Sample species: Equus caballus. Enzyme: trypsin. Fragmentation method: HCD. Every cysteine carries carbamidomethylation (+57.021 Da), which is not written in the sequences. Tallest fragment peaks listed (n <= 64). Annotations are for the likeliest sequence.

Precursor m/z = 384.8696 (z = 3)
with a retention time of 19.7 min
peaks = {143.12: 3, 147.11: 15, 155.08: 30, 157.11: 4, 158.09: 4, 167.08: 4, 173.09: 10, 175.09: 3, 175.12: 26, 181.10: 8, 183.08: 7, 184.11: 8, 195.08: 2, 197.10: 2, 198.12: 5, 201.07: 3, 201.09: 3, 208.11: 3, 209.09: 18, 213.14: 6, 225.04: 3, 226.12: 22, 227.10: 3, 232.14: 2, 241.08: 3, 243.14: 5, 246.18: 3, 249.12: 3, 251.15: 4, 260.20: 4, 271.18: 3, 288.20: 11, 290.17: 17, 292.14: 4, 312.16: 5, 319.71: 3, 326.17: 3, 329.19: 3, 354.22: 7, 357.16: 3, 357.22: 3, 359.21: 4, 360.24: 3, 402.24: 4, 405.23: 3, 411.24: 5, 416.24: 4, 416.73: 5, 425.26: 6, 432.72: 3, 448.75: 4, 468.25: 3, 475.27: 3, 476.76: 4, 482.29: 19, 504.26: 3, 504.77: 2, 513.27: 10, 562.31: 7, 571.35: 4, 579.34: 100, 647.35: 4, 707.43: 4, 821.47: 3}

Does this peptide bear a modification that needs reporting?
Nope.

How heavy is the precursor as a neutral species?
M = (m/z − 1.00728) × 3 = 1151.587 Da.

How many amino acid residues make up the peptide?
10 residues long.

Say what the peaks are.
  175.12 y1 +R
  288.20 y2 +L
  425.26 y3 +H
  213.14 y3(2+)
  482.29 y4 +G
  579.34 y5 +P
  290.17 y5(2+)
  707.43 y6 +K
  354.22 y6(2+)
  821.47 y7 +N
  411.24 y7(2+)
  476.76 y8(2+) +M
  201.09 b2 +EA
  157.11 y1-H2O
  158.09 y1-NH3
  271.18 y2-NH3
  562.31 y5-NH3
  468.25 y8-NH3(2+)
  183.08 b2-H2O
  173.09 a2
  155.08 int. PG
  243.14 int. NK
  251.15 int. HL
  292.14 int. PGH
  405.23 int. PGHL

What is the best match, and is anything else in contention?
EAMNKPGHLR - very high, 99%

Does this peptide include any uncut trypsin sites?
It has none.

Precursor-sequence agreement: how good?
m/z calculated: 384.8696. Resulting error: 0.0 ppm.